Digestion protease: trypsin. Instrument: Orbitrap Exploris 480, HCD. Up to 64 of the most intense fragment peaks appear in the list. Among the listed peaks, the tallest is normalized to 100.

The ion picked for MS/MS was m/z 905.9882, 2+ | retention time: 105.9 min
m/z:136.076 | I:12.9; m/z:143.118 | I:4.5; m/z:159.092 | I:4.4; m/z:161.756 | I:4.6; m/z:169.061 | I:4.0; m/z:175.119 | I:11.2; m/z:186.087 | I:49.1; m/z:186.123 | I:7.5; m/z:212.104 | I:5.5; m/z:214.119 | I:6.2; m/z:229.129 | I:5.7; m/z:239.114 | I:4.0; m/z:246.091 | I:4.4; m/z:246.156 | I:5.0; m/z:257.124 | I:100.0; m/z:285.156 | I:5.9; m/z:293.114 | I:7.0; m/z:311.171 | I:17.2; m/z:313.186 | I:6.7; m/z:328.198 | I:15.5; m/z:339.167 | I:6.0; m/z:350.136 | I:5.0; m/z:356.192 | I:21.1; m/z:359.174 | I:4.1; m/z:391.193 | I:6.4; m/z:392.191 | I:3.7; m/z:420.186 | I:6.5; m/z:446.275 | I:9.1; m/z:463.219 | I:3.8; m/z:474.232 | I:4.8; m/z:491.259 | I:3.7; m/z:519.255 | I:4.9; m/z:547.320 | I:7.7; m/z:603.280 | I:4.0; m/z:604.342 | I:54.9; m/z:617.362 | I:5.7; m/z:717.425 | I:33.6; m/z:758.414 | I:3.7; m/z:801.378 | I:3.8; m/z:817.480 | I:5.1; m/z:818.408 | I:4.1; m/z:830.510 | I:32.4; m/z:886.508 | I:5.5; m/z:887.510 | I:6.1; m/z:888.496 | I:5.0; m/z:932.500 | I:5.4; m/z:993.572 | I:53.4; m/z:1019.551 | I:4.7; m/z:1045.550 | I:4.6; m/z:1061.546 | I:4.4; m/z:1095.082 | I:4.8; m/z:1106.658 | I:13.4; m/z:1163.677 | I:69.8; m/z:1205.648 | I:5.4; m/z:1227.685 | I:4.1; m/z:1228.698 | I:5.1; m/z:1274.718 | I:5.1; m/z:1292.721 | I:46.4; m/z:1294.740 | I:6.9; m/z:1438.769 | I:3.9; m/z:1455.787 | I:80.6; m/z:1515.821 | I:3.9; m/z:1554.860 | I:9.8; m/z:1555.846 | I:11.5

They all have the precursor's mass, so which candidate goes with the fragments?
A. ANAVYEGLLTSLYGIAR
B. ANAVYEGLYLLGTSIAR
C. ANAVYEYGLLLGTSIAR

Final answer: B, ANAVYEGLYLLGTSIAR. How many b and y ions does each candidate match? 13 for A, 18 for B and 15 for C.

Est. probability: 99%
Labelled peaks:
b3	257.124
y13	1455.787
y11	1163.677
y6	604.342
y9	993.572
b2	186.087
y12	1292.721
y7	717.425
y8	830.510
b4	356.192
a4	328.198
y10	1106.658
imm. Y	136.076
y1	175.119
y14	1554.860
y4	446.275
y5	547.320
int. YE	293.114
b4-NH3	339.167
int. NAV	285.156
a3	229.129
y12-H2O	1274.718
int. YEG	350.136
y2	246.156
b5	519.255
b8	818.408
b2-NH3	169.061
b3-H2O	239.114
y13-NH3	1438.769
b8-NH3	801.378
int. AVYE	463.219
a5	491.259